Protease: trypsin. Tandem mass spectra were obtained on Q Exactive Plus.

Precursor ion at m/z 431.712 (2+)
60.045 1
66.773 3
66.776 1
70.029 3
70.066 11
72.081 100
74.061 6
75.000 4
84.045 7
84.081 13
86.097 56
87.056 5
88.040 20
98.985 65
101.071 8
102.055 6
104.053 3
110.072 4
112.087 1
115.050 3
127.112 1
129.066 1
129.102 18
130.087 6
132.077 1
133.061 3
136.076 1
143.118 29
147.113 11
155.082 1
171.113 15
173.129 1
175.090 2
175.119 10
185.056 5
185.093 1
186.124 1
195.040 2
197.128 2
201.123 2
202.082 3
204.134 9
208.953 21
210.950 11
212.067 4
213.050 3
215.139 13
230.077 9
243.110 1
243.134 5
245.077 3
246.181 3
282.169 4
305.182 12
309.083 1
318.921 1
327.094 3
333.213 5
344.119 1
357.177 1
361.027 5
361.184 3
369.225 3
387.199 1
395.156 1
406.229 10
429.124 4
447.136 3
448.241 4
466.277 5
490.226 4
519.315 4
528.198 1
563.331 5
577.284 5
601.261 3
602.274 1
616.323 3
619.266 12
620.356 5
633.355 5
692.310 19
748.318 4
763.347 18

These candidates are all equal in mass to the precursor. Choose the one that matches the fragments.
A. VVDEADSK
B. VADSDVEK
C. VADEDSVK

Choice C, VADEDSVK. Counting the matched b and y ions gives 2 for A, 5 for B and 8 for C.

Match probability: 0.99
Ion assignments: 147.113 is y1; 246.181 is y2; 333.213 is y3; 448.241 is y4; 577.284 is y5; 692.310 is y6; 763.347 is y7; 171.113 is b2; 129.102 is y1-H2O; 130.087 is y1-NH3; 143.118 is a2; 447.136 is internal DEDS; 60.045 is S immonium; 72.081 is V immonium; 84.045 is E-H2O immonium; 84.081 is K-NH3 immonium; 88.040 is D immonium; 102.055 is E immonium